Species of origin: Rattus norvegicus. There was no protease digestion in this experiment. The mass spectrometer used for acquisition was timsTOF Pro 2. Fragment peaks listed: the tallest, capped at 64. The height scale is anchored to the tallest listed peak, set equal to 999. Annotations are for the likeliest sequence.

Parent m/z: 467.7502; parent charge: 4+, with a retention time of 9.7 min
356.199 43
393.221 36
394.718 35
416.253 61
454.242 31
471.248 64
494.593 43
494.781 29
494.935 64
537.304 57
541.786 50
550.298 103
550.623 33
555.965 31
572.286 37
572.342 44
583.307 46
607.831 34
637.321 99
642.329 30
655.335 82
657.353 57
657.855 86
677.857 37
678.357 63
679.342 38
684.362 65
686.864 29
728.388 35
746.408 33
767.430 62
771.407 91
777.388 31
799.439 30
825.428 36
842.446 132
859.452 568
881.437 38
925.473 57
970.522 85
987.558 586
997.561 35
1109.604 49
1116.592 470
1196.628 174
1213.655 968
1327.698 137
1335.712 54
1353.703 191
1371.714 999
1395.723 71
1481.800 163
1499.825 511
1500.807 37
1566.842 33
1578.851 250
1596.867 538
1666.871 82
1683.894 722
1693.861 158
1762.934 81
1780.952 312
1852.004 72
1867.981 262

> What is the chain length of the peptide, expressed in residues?
Peptide length = 18 residues.

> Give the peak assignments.
416.253 (y4), 572.342 (y5 +R), 394.718 (y7^2 +SE), 859.452 (y8 +A), 987.558 (y9 +K), 1116.592 (y10 +E), 1213.655 (y11 +P), 657.855 (y12^2 +T), 1371.714 (y13 +G), 1499.825 (y14 +K), 1596.867 (y15 +P), 1683.894 (y16 +S), 842.446 (y16^2), 1780.952 (y17 +P), 655.335 (b7), 881.437 (b9 +PE), 1693.861 (b17), 684.362 (y6-NH3), 771.407 (y7-NH3), 970.522 (y9-NH3), 550.298 (y10-NH3^2), 1196.628 (y11-NH3), 1353.703 (y13-H2O), 677.857 (y13-NH3^2), 1481.800 (y14-H2O), 1578.851 (y15-H2O), 1666.871 (y16-NH3), 1762.934 (y17-H2O), 637.321 (b7-H2O), 1867.981 (precursor), 1500.807 (y14 M+1)

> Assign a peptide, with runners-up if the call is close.
SPSPKGTPEKASERAGLR, confident, 99%

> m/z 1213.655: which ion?
The peak at m/z 1213.655 is the ion y11, which here means the last 11 residues (PEKASERAGLR), charge 1+.